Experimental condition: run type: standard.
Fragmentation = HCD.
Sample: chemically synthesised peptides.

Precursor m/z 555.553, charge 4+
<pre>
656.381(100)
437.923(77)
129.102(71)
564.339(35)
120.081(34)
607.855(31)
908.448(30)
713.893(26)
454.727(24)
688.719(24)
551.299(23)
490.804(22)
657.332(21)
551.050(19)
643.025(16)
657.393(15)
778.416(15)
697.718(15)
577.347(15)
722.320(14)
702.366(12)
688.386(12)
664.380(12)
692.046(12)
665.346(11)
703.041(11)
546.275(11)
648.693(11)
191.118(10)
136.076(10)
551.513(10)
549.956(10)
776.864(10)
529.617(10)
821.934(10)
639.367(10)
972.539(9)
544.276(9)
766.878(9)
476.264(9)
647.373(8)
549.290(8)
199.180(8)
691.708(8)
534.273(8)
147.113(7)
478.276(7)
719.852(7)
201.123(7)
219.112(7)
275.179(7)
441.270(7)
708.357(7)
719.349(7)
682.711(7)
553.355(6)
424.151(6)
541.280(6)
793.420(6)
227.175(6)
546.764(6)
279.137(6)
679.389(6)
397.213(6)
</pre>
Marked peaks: y1 +K = 147.113 | y4 +HIR = 553.355 | y7^2 +ISQ = 441.270 | y8^2 +V = 490.804 | y9^2 +F = 564.339 | y10^2 +S = 607.855 | y11^2 +P = 656.381 | y11^3 = 437.923 | y12^2 +D = 713.893 | y12^3 = 476.264 | y13^2 +E = 778.416 | y14^2 +S = 821.934 | b2 +IL = 227.175 | b4 +HN = 478.276 | b5 +V = 577.347 | b6 +S = 664.380 | b7 +E = 793.420 | b7^2 = 397.213 | b8 +D = 908.448 | b8^2 = 454.727 | b10^2 +PS = 546.764 | b18^3 = 691.708 | y1-18 = 129.102 | y11-18^2 = 647.373 | a2 = 199.180 | p-18^4 = 551.050 | p-17^4 = 551.299 | int(IS) = 201.123 | Imm-F = 120.081 | b18^3+i = 692.046
Interpretation: ILHNVSEDPSFVISQHIRK - 0.99
Chemical formula: C99H159N29O29 | Monoisotopic mass: 2218.1859 Da | Explained intensity: 65% | Cleavages seen: 12 of 18 | Neutral mass: 2218.183 Da | Residues whose order the peaks leave open: H3-N4, I13-Q15, H16-R18